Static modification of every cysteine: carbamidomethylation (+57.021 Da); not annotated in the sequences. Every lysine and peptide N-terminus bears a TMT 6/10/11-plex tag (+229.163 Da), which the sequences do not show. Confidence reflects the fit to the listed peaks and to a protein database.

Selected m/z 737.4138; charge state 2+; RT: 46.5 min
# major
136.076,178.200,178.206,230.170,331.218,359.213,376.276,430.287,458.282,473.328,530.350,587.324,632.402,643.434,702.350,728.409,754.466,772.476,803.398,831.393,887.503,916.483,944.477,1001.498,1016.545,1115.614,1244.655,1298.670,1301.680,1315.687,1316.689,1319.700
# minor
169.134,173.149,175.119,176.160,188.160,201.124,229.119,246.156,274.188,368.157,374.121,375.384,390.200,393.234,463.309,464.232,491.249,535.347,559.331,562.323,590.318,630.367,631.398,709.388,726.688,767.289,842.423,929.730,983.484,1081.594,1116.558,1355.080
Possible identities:
* EVEDELGPK, probability 99%
Formula: C59[13C]8H110N12[15N]2O22
Monoisotopic mass: 1472.8128 Da
Share of listed intensity explained: 66%
Backbone bonds with an ion: 8 of 8
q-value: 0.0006
Protein match: Lon protease homolog, mitochondrial (Lonp1, Q8CGK3)
Species: Mus musculus
Peaks accounted for:
230.170	tag ion
831.393	b5
702.350	b4
530.350	y3
473.328	y2
359.213	b1
944.477	b6
1001.498	b7
772.476	y5
643.434	y4
376.276	y1
1115.614	y8
1016.545	y7
587.324	b3
458.282	b2
331.218	a1
916.483	a6
803.398	a5
754.466	y5-18
887.503	y6
430.287	a2
728.409	p-18(2+)
559.331	a3
983.484	b7-18
374.121	internal-EDE
229.119	internal-VE
201.124	internal-VE-28

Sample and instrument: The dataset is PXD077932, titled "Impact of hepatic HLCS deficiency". Organism(s): Mus musculus. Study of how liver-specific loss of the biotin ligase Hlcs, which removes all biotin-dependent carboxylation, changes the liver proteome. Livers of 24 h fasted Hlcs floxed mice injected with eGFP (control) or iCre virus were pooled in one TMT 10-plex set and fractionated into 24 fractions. Experimental condition: run type: fraction series; material: liver; genotype: Hlcs floxed; time: 24 h fasted; tmt mix: eGFP-injected control and iCre-injected Hlcs liver knockout; fraction: 10. Digested with trypsin. Spectra from Orbitrap Fusion Lumos, fragmentation method HCD.